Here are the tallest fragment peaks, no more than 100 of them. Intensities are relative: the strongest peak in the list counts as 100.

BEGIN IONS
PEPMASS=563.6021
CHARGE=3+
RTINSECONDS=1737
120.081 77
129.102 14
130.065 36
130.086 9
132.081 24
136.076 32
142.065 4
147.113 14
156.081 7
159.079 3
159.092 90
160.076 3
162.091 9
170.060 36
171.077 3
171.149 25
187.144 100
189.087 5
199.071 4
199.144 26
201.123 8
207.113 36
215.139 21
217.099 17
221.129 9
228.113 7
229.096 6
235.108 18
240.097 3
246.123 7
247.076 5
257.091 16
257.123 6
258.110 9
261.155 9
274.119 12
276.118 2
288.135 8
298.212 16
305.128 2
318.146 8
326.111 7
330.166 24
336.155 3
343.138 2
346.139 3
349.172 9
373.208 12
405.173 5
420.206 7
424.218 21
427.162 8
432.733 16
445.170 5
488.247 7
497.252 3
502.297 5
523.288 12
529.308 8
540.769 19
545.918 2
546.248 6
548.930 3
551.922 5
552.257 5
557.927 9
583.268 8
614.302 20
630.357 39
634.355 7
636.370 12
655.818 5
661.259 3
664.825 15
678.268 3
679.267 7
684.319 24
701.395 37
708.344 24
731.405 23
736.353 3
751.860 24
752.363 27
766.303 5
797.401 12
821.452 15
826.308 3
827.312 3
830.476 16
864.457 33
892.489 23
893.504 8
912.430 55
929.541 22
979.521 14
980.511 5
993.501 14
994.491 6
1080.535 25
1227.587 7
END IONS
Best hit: WSSTFSEYATRPEK (confidence 99%)
Modifications: none; Molecular formula: C76H109N19O25; Calculated mass: 1687.7842 Da; Cleavages seen: 12 of 13; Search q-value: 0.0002; Organism: Psylliodes chrysocephalus; Precursor neutral mass: 1687.784 Da; Order taken from the database: P12-E13
Assigned peaks: y1 +K at 147.113, y3 +PE at 373.208, y4 +R at 529.308, y5 +T at 630.357, y6 +A at 701.395, y7 +Y at 864.457, y7²⁺ at 432.733, y8 +E at 993.501, y8²⁺ at 497.252, y9 +S at 1080.535, y9²⁺ at 540.769, y10²⁺ +F at 614.302, y11²⁺ +T at 664.825, y12²⁺ +S at 708.344, y13²⁺ +S at 751.860, b2 +WS at 274.119, y1-H2O at 129.102, y1-NH3 at 130.086, y7-NH3²⁺ at 424.218, y8-H2O²⁺ at 488.247, y11-H2O²⁺ at 655.818, b3-H2O at 343.138, a2 at 246.123, parent-NH3³⁺ at 557.927, int SST-H2O at 258.110, int SST at 276.118, int STF-H2O at 318.146, int STF at 336.155, immonium F at 120.081, immonium Y at 136.076, immonium W at 159.092, y13²⁺ iso1 at 752.363
Probably mixed in: FSAGQIVYNK (2+), giving b2 at 235.108, y2 at 261.155, y4 at 523.288, y5 at 636.370, y7 at 821.452, y8 at 892.489, y9 at 979.521

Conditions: The sample was taken from Psylliodes chrysocephalus. Sample conditions: material: whole body, adult females (pool of 4). Protease used: trypsin. Setup: Q Exactive, HCD.